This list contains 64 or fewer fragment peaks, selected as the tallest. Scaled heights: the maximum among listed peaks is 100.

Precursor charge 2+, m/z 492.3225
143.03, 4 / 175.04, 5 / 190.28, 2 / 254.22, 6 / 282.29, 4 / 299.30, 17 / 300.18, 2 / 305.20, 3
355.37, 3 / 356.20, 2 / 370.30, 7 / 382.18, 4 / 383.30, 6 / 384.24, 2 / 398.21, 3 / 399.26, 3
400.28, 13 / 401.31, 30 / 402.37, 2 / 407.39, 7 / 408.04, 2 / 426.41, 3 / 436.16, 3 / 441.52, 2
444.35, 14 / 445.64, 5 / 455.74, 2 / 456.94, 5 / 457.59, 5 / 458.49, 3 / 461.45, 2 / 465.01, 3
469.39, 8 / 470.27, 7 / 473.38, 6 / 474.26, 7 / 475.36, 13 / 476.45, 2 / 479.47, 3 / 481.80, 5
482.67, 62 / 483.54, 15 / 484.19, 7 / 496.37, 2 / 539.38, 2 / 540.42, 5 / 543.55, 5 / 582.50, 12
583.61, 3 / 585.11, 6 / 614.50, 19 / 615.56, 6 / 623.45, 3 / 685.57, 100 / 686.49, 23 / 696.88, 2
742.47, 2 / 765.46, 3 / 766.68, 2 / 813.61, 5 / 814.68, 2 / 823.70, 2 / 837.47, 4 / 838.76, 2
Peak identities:
| m/z | ion |
|---|---|
| 444.35 | y4 |
| 614.50 | y6 |
| 685.57 | y7 |
| 813.61 | y8 |
| 407.39 | y8 2+ |
| 299.30 | b2 |
| 370.30 | b3 |
| 540.42 | b5 |
| 426.41 | y4-H2O |
| 282.29 | b2-NH3 |
| 615.56 | y6 isotope |
| 686.49 | y7 isotope |
| 814.68 | y8 isotope |
ID: [Carbamidomethyl]-IKAAVPSIK
Confidence: 80%
Runners-up: something unlisted, 20%
Measured neutral mass: 982.630 Da

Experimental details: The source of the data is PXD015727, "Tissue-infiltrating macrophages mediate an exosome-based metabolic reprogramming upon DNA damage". This sample is of Mus musculus origin. enzyme=trypsin. Which instrument? LTQ Orbitrap. The fragment scans are low resolution (about ±0.5 m/z).